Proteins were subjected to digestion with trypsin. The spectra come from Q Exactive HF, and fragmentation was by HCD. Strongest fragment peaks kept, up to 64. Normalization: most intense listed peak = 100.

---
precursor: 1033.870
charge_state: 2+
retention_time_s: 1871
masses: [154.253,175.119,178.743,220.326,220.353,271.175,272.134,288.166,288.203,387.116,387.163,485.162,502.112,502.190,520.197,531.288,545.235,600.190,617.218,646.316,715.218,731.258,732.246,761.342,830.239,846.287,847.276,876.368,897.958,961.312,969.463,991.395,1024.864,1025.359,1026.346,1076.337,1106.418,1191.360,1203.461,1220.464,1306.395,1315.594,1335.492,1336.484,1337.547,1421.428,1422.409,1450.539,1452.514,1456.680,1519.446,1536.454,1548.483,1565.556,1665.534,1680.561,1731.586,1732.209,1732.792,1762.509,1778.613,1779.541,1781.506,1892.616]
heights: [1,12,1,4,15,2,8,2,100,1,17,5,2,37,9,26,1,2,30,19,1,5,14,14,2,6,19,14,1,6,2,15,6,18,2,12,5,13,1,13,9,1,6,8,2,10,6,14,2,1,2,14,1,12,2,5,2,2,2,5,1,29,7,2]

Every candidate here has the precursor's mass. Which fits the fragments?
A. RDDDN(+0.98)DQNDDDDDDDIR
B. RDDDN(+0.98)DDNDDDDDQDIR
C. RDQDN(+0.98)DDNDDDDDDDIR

Candidate B. Number of matched b and y ions: 13 for A, 26 for B and 5 for C.

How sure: almost certain
Annotation: 175.119 (y1); 271.175 (y2-NH3); 272.134 (b2); 288.203 (y2); 387.163 (b3); 485.162 (b4-NH3); 502.190 (b4); 531.288 (y4); 600.190 (b5-NH3); 617.218 (b5); 646.316 (y5); 715.218 (b6-NH3); 732.246 (b6); 761.342 (y6); 830.239 (b7-NH3); 847.276 (b7); 876.368 (y7); 961.312 (b8); 991.395 (y8); 1024.864 (precursor-H2O++); 1025.359 (precursor-NH3++); 1076.337 (b9); 1106.418 (y9); 1191.360 (b10); 1220.464 (y10); 1306.395 (b11); 1335.492 (y11); 1336.484 (y11 iso1); 1421.428 (b12); 1536.454 (b13); 1565.556 (y13); 1680.561 (y14); 1762.509 (b15-NH3); 1779.541 (b15); 1892.616 (b16)